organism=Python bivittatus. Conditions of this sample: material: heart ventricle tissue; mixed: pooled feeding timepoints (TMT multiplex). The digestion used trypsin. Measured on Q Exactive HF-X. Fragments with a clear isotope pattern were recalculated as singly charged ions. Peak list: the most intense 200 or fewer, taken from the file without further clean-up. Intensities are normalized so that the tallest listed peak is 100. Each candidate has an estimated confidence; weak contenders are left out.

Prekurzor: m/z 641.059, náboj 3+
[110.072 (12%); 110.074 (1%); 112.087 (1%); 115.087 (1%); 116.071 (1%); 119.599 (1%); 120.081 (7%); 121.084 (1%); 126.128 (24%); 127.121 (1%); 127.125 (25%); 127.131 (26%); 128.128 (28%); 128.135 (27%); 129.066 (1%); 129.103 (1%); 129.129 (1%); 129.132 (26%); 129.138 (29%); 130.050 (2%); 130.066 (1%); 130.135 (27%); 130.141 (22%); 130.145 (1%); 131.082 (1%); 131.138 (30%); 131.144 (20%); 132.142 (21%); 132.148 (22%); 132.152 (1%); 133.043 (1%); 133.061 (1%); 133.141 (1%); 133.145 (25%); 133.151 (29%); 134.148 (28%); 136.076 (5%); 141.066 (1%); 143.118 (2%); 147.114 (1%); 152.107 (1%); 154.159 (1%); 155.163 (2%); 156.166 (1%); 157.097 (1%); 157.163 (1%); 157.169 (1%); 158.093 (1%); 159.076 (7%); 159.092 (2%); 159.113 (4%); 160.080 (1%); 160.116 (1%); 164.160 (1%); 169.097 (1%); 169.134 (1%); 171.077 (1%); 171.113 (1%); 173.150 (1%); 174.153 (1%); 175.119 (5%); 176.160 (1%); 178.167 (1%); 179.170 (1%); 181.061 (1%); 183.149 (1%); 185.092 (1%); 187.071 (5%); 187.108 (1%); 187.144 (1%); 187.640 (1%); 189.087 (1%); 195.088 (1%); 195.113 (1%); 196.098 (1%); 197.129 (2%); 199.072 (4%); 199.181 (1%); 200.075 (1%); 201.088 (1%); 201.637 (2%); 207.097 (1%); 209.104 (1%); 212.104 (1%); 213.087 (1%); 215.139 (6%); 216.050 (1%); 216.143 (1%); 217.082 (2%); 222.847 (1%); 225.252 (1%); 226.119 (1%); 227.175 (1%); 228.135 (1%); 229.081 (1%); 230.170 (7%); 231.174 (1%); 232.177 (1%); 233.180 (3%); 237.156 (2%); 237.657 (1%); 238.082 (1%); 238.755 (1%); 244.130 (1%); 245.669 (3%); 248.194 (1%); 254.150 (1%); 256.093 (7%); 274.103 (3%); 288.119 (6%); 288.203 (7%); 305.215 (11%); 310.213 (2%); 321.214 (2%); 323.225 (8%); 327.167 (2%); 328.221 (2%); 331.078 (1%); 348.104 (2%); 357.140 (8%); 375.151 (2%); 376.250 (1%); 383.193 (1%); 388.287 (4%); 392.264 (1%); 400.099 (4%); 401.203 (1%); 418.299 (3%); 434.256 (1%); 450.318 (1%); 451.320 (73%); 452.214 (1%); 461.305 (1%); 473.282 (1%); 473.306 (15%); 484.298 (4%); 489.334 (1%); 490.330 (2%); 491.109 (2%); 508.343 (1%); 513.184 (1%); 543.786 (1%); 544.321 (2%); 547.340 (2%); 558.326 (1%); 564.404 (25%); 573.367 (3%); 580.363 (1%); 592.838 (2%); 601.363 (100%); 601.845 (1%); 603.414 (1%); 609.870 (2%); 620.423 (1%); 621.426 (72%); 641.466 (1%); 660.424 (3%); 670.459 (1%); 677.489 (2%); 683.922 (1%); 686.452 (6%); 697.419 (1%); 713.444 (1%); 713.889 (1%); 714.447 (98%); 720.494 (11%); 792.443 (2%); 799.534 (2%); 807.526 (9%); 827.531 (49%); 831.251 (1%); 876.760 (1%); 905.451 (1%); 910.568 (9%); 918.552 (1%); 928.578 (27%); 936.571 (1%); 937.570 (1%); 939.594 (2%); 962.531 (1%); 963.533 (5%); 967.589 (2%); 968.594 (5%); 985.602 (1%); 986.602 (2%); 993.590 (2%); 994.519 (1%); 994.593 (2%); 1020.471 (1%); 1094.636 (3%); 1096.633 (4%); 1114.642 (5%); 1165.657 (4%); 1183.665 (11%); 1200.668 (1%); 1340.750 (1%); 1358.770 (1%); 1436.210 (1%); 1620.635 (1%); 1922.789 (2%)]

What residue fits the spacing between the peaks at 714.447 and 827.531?
Delta = 113.084; match: leucine or isoleucine (L/I) (residue mass 113.084).

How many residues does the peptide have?
13 residues in total.

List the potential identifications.
(tmtpro)-PAQILTGESVGIK(tmtpro)
Confidence in the match: 99%

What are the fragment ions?
126.128 tag reporter | 127.121 tag reporter | 127.125 tag reporter | 127.131 tag reporter | 128.128 tag reporter | 128.135 tag reporter | 129.103 int(VG-CO) | 129.129 tag reporter | 129.132 tag reporter | 129.138 tag reporter | 130.135 tag reporter | 130.141 tag reporter | 130.145 tag reporter | 131.082 int(TG-CO) | 131.138 tag reporter | 131.144 tag reporter | 132.142 tag reporter | 132.148 tag reporter | 132.152 tag reporter | 133.141 tag reporter | 133.145 tag reporter | 133.151 tag reporter | 134.148 tag reporter | 141.066 int(TG-H2O) | 143.118 int(GI-CO) | 157.097 int(VG) | 159.076 int(TG) | 159.113 int(SV-CO) | 160.080 int(TG) iso1 | 160.116 int(SV-CO) iso1 | 169.097 int(SV-H2O) | 171.113 int(GI) | 187.071 int(GE) | 187.108 int(SV) | 187.144 int(LT-CO) | 189.087 int(ES-CO) | 197.129 int(LT-H2O) | 199.072 int(ES-H2O) | 199.181 int(IL-CO) | 200.075 int(ES-H2O) iso1 | 215.139 int(LT) | 216.143 int(LT) iso1 | 217.082 int(ES) | 226.119 int(SVG-H2O) | 227.175 int(IL) | 244.130 int(SVG) | 256.093 int(GES-H2O) | 274.103 int(GES) | 288.119 int(TGE) | 305.215 intact tag | 310.213 int(ILT-H2O) | 328.221 int(ILT) | 375.151 int(TGES) | 401.203 int(LTGE) | 451.320 y1 | 473.306 b2 | 564.404 y2 | 573.367 a3 | 601.363 b3 | 603.414 y3-H2O | 621.426 y3 | 686.452 a4 | 697.419 b4-NH3 | 714.447 b4 | 720.494 y4 | 799.534 a5 | 807.526 y5 | 827.531 b5 | 910.568 b6-H2O | 918.552 y6-H2O | 928.578 b6 | 936.571 y6 | 937.570 y6 iso1 | 967.589 b7-H2O | 985.602 b7 | 993.590 y7 | 1094.636 y8 | 1096.633 b8-H2O | 1114.642 b8 | 1183.665 b9-H2O | 1340.750 b11-NH3